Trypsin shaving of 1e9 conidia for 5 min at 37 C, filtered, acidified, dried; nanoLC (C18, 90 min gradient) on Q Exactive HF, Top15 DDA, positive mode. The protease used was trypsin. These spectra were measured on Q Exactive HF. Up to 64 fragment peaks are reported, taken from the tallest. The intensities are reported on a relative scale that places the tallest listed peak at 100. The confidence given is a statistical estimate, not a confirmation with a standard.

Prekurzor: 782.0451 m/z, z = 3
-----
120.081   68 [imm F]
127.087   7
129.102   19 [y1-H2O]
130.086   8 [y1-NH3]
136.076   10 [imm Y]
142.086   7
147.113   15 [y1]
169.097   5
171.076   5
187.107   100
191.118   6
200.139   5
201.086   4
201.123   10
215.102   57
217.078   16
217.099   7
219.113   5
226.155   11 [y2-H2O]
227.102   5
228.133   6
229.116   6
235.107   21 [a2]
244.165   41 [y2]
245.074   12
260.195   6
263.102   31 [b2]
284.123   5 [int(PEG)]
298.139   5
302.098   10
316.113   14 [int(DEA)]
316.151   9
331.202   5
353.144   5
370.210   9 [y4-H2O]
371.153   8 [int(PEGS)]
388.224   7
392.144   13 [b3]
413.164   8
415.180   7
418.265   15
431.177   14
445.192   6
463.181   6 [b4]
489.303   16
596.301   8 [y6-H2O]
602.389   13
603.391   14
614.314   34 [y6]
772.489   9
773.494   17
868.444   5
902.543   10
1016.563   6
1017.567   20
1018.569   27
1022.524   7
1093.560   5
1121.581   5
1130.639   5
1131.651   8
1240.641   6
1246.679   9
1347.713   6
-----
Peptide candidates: {"FDEAFAGAGLRDYAFVPEGSPK": "probable, 90%"}
Molecular formula: C108H154N26O33; Monoisotopic mass: 2343.1172 Da; Precursor error: -1.6 ppm; Bond coverage: 6 of 21; Measured neutral mass: 2343.113 Da; Residues the ladder does not order: F1-D2, F5-V16, P17-S20